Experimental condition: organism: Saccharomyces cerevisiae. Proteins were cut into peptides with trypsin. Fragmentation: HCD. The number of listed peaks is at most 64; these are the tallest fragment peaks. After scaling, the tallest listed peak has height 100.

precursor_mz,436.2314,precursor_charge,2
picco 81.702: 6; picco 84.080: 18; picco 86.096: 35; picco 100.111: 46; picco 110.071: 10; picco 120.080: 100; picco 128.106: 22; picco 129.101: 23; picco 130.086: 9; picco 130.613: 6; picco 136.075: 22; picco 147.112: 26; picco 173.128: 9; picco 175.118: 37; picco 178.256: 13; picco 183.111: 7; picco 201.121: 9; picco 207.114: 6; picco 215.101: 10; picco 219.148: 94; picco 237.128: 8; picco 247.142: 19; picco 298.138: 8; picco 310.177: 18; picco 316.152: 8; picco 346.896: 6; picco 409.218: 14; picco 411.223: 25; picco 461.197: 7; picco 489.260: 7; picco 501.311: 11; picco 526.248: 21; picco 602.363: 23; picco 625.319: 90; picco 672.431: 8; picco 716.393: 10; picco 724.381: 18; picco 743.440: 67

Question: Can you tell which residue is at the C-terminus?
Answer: Lysine (K).

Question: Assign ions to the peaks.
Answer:
147.112	y1 +K
310.177	y2 +Y
411.223	y3 +T
526.248	y4 +D
625.319	y5 +V
724.381	y6 +V
247.142	b2 +FV
129.101	y1-H2O
130.086	y1-NH3
219.148	a2
215.101	int. VD
298.138	int. VDT-H2O
316.152	int. VDT
84.080	imm K-NH3
120.080	imm F
136.075	imm Y

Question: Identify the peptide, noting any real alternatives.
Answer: FVVDTYK (0.99)

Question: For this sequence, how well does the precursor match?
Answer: m/z (calc) = 436.2316; error = -0.5 ppm.

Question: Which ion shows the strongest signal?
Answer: What appears at m/z 120.080 is imm F, namely the immonium ion of phenylalanine.

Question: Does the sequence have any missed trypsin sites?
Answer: No site was missed.

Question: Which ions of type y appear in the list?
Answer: y1, y2, y3, y4, y5 and y6.